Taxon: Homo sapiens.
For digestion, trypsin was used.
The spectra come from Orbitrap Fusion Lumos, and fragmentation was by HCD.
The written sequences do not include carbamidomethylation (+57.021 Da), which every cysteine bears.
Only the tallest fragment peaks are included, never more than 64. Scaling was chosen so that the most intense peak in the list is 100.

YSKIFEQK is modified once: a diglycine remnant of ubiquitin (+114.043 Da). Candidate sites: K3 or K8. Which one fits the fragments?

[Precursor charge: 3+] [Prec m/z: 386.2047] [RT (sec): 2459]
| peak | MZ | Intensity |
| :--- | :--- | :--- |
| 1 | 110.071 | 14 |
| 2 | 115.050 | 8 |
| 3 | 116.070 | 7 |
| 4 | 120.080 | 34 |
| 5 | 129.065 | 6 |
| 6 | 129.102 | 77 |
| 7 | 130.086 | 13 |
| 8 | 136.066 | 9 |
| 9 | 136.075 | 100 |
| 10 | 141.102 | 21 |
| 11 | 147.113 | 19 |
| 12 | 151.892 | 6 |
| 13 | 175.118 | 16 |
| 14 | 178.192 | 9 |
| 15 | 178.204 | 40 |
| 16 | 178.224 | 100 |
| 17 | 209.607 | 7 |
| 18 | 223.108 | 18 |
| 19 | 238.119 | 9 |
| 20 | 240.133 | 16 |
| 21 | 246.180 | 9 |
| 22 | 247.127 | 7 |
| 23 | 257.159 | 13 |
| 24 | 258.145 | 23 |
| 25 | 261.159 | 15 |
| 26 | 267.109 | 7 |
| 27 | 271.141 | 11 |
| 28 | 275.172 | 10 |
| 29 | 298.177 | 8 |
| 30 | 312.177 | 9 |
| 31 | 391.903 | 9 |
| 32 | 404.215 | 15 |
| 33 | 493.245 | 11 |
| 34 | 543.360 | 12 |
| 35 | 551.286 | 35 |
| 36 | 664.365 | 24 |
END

Placement on K3 fits y1 at 147.113, y4 at 551.286 and y5 at 664.365; placement on K8 does not. The site is K3, that is, YSK(+114.04)IFEQK.

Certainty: 0.99
Interpreted peaks: y1 (147.113); y2 (275.172); y3 (404.215); y4 (551.286); y5 (664.365); b3 (493.245); b3++ (247.127); y1-H2O (129.102); y1-NH3 (130.086); y2-NH3 (258.145); b3-H2O++ (238.119); a2 (223.108); internal IF (261.159); imm F (120.080); imm Y (136.075)